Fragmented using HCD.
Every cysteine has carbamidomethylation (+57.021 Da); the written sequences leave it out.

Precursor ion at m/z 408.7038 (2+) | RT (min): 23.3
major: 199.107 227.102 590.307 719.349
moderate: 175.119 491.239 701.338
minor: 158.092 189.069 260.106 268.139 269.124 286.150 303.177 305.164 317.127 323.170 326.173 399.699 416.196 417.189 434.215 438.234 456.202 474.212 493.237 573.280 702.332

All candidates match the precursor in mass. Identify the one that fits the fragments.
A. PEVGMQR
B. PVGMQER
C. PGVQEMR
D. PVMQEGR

A, peptide PEVGMQR. Per candidate, the matched b and y ions number 8 for A, 2 for B, 2 for C and 2 for D.

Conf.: 99%
Fragment annotation:
* 158.092 = y1-NH3
* 175.119 = y1
* 189.069 = internal GM
* 199.107 = a2
* 227.102 = b2
* 260.106 = internal MQ
* 286.150 = y2-NH3
* 303.177 = y2
* 317.127 = internal GMQ
* 326.173 = b3
* 399.699 = precursor-H2O^2
* 416.196 = internal VGMQ
* 417.189 = y3-NH3
* 434.215 = y3
* 474.212 = y4-NH3
* 491.239 = y4
* 573.280 = y5-NH3
* 590.307 = y5
* 701.338 = y6-H2O
* 719.349 = y6